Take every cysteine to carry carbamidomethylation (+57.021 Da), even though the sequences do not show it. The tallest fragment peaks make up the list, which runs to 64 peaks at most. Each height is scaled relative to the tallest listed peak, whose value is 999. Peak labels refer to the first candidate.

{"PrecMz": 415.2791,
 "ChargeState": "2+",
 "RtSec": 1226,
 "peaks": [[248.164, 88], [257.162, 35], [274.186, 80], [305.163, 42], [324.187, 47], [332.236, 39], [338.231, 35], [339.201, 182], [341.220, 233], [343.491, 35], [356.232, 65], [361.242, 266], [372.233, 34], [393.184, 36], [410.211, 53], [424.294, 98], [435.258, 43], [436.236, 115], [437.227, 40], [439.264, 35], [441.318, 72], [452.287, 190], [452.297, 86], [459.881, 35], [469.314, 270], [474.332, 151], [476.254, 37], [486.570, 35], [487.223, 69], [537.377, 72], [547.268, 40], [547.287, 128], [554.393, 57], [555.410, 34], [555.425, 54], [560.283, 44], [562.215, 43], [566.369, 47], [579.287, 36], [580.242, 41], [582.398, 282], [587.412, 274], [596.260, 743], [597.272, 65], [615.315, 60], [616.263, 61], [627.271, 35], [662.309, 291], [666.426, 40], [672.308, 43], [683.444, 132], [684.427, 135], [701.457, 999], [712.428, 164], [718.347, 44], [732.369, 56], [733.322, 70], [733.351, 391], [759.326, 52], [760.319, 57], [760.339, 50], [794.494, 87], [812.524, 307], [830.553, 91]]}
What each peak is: 248.164: y2, 339.201: b3-NH3, 341.220: internal NLI, 356.232: b3, 361.242: y3, 441.318: a4, 452.287: b4-NH3, 469.314: b4, 474.332: y4, 582.398: b5, 587.412: y5, 666.426: b6-NH3, 683.444: b6, 684.427: y6-NH3, 701.457: y6
Best hit: KNLIITK (confidence 0.99)
Modifications: none
Molecular formula: C38H72N10O10
Monoisotopic mass: 828.5433 Da
Precursor mass error: +0.4 ppm
Neutral mass: 828.544 Da
Cleavage: one end was not made by the enzyme
Residues whose order the peaks leave open: none

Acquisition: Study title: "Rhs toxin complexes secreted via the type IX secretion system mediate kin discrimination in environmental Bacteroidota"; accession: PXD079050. Organism of origin: Chryseobacterium nematophagum. Sample details: material: culture supernatant (secreted proteins); genotype: wild type; time: overnight culture; extract: TCA precipitation. Enzymatic digestion was performed using trypsin. MS used: timsTOF HT.